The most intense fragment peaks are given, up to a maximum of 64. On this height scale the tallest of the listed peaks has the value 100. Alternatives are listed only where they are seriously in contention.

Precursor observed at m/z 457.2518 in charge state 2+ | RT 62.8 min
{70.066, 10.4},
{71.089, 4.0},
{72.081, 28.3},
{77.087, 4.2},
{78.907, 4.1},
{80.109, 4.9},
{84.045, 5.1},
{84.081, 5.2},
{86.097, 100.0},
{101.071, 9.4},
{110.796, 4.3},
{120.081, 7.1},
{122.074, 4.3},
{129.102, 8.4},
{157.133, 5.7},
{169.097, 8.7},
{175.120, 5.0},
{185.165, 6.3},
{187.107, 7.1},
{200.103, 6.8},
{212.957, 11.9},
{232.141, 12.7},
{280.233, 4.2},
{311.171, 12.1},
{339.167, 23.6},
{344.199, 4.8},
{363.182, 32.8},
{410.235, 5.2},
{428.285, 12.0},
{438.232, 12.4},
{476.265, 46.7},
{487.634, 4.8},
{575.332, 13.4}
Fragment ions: 72.081 immonium V; 84.045 a1; 86.097 immonium L/I; 101.071 immonium Q; 175.120 y1; 232.141 y2; 311.171 a3; 339.167 b3; 344.199 internal-VIM; 363.182 y3; 438.232 b4; 476.265 y4; 575.332 y5
Likeliest peptide: [Gln->pyro-Glu]-QNLVIMGR 98%
Modifications: cyclisation to pyroglutamate on the N-terminus
Error: +4.3 ppm
Cleavages seen: 5 of 7
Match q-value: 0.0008
Species: Bos taurus
Observed mass: 912.489 Da
Residues whose order the peaks leave open: Q1-L3

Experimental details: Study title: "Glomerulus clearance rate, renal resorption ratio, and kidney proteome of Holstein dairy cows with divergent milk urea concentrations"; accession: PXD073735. The origin of the sample is Bos taurus. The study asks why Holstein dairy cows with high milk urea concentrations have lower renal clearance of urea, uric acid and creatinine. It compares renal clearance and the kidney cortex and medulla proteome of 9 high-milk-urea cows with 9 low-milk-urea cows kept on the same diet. Conditions of this sample: strain: German Holstein; material: kidney cortex and medulla; medium: total mixed ration, 15% crude protein. Enzymatic digestion was performed using trypsin. Which instrument? Q Exactive HF.